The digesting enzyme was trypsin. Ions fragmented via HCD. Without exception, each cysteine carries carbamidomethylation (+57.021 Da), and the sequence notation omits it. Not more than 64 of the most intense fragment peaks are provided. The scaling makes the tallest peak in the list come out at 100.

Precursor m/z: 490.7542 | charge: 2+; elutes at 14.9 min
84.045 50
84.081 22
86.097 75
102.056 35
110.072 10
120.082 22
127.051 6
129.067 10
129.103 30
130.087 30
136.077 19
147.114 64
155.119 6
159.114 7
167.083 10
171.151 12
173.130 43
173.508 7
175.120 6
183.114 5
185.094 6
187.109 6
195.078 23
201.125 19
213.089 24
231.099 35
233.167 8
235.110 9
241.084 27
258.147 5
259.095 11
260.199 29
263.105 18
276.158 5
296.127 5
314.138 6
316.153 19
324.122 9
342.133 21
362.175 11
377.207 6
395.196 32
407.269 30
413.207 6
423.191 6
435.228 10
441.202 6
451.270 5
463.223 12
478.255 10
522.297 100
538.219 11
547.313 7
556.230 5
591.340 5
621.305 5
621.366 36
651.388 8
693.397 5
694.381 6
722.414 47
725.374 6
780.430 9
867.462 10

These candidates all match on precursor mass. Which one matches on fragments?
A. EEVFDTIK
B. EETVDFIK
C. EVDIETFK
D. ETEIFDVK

Answer: B
Matched ions (b and y): 4 for A, 7 for B, 1 for C and 3 for D.

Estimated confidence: 0.99
Assigned peaks: immonium E-H2O = 84.05, immonium K-NH3 = 84.08, immonium L/I = 86.10, a1 = 102.06, immonium F = 120.08, y1-H2O = 129.10, y1-NH3 = 130.09, y1 = 147.11, int(TV-CO) = 173.13, int(TV-H2O) = 183.11, int(TV) = 201.13, a2 = 231.10, int(DF-CO) = 235.11, b2-H2O = 241.08, b2 = 259.10, y2 = 260.20, int(DF) = 263.11, int(TVD) = 316.15, b3-H2O = 342.13, int(VDF) = 362.18, y3 = 407.27, b4-H2O = 441.20, int(TVDF) = 463.22, y4 = 522.30, b5-H2O = 556.23, y5 = 621.37, y6 = 722.41